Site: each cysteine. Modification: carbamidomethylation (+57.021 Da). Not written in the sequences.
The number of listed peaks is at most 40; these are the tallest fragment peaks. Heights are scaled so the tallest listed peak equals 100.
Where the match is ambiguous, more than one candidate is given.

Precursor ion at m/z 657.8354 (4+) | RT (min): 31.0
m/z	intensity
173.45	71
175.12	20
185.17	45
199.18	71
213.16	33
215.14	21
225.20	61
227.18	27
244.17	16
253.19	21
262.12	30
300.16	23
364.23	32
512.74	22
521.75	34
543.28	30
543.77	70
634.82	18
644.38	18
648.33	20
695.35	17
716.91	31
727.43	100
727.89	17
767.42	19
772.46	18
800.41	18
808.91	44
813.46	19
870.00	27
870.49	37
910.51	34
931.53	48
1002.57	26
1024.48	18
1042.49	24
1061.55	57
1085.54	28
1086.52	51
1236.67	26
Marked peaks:
* 175.12 = y1
* 644.38 = y5
* 772.46 = y6
* 808.91 = y13(2+)
* 300.16 = b3
Candidate: ADIVIEEEIYTNEEAHKIENLR [weak, 60%]
Observed mass: 2627.312 Da

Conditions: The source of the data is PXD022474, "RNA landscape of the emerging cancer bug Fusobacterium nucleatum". Organism: Fusobacterium nucleatum subsp. nucleatum ATCC 23726. Experimental condition: strain: ATCC 23726. Protein cleavage by trypsin. Instrument used: Orbitrap Fusion. Fragmentation used: HCD.